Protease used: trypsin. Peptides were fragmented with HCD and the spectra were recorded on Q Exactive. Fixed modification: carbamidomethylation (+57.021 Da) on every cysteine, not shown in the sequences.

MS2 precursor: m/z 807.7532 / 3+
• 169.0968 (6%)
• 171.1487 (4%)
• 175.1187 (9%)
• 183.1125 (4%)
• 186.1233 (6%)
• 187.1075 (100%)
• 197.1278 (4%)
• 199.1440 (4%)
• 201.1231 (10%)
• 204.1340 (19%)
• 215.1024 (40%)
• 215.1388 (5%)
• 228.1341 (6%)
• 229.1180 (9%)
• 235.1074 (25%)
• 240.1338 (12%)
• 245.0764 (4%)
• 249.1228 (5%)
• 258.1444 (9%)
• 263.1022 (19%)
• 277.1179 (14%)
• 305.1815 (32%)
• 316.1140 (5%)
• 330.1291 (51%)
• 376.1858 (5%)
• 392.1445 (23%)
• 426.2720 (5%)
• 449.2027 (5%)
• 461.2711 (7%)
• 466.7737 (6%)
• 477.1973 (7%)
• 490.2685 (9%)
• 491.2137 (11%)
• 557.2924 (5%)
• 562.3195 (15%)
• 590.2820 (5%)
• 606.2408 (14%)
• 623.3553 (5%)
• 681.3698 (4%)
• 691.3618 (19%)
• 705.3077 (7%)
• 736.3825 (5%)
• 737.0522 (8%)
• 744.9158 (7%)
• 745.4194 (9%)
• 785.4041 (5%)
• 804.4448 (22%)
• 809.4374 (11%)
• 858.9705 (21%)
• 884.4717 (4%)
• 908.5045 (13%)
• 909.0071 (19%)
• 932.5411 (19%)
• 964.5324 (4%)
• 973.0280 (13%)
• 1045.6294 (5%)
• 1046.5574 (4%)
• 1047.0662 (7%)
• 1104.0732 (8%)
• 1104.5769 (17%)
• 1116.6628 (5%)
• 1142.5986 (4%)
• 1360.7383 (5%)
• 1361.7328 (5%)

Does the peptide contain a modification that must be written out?
None to report.

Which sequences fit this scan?
DVDFEVVEKDEAIKIETGVTGK (confidence 99%)

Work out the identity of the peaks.
mz,ion
204.1340,y2
305.1815,y3
461.2711,y5
562.3195,y6
691.3618,y7
804.4448,y8
932.5411,y9
466.7737,y9^2
1045.6294,y10
1116.6628,y11
623.3553,y12^2
1360.7383,y13
744.9158,y14^2
809.4374,y15^2
858.9705,y16^2
908.5045,y17^2
973.0280,y18^2
1046.5574,y19^2
1104.0732,y20^2
736.3825,y20^3
215.1024,b2
330.1291,b3
477.1973,b4
606.2408,b5
705.3077,b6
186.1233,y2-H2O
187.1075,a2
449.2027,a4
171.1487,int. VV-CO
183.1125,int. VT-H2O
199.1440,int. VV
201.1231,int. VT
229.1180,int. EV
235.1074,int. DF-CO
240.1338,int. EK-H2O
245.0764,int. DE
249.1228,int. FE-CO
258.1444,int. EK
263.1022,int. DF
277.1179,int. FE
316.1140,int. DEA
376.1858,int. FEV
392.1445,int. DFE
491.2137,int. VDFE
745.4194,y14^2 iso1
909.0071,y17^2 iso1
1047.0662,y19^2 iso1
1104.5769,y20^2 iso1
1361.7328,y13 iso1